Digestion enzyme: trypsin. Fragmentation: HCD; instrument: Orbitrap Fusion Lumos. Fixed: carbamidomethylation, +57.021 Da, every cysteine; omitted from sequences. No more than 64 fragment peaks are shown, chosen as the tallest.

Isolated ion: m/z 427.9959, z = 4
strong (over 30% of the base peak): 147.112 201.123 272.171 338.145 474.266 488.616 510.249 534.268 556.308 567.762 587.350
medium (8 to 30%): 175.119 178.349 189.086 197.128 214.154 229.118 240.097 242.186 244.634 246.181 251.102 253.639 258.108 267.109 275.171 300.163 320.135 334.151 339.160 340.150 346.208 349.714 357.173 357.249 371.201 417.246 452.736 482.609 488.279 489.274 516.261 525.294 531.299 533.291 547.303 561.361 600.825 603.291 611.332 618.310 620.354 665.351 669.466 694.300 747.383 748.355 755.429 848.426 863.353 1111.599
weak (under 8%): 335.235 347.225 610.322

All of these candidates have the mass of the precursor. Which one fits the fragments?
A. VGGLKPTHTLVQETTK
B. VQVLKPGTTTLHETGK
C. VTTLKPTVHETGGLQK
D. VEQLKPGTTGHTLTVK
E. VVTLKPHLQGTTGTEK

Chosen: D (VEQLKPGTTGHTLTVK). Looking at matched b and y ions, we get 1 for A, 1 for B, 3 for C, 11 for D and 1 for E.

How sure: 0.99
Labelled peaks:
| m/z | ion |
|---|---|
| 147.112 | y1 |
| 201.123 | a2 |
| 229.118 | b2 |
| 246.181 | y2 |
| 339.160 | b3-H2O |
| 340.150 | b3-NH3 |
| 347.225 | y3 |
| 349.714 | y6²⁺ |
| 357.173 | b3 |
| 547.303 | y11-H2O²⁺ |
| 556.308 | y11²⁺ |
| 561.361 | y5 |
| 620.354 | y12²⁺ |
| 755.429 | y7 |
| 1111.599 | y11 |
Probably co-isolated: EHAPVCLGAAGAK (3+, m/z 427.55): b2 267.109, y3 275.171, b3 338.145, y4 346.208, y5 417.246, y6 474.266, b5 534.268, y7 587.350, b6 694.300, y8 747.383